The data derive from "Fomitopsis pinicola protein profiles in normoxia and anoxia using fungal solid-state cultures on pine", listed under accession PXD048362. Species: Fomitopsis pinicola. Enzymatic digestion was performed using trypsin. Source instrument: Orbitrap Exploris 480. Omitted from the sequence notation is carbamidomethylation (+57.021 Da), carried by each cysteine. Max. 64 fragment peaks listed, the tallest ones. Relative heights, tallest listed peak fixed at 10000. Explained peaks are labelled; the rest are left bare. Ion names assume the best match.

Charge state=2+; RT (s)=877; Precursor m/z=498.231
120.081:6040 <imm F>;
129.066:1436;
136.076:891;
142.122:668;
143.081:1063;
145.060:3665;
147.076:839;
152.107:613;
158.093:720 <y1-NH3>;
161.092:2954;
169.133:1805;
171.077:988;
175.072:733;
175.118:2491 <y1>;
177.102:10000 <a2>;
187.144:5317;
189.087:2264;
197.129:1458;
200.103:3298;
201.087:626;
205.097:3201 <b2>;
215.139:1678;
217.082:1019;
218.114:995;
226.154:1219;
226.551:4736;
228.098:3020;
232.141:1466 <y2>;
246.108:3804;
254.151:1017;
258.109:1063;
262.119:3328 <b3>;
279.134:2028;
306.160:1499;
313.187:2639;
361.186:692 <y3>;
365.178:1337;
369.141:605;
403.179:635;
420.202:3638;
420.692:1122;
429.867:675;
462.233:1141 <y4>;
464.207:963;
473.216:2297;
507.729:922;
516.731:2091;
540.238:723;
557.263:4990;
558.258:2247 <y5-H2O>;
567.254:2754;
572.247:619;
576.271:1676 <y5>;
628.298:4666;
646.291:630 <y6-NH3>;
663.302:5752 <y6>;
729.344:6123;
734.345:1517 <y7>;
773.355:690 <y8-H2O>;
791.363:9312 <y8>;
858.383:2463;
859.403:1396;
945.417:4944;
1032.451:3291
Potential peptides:
1) GFGASNTEGR [0.99]
Mods: none
Formula: C40H62N14O16
Theoretical neutral mass: 994.4468 Da
Bond coverage: 8 of 9
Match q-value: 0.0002
Precursor neutral mass: 994.447 Da
Another precursor seems to contribute: SGTLTSSETAHNMR (3+, m/z 497.90): b2 145.060, b3 246.108, y2 306.160, y3 420.202, y4 557.263, y5 628.298, y6 729.344, y7 858.383, y8 945.417, y9 1032.451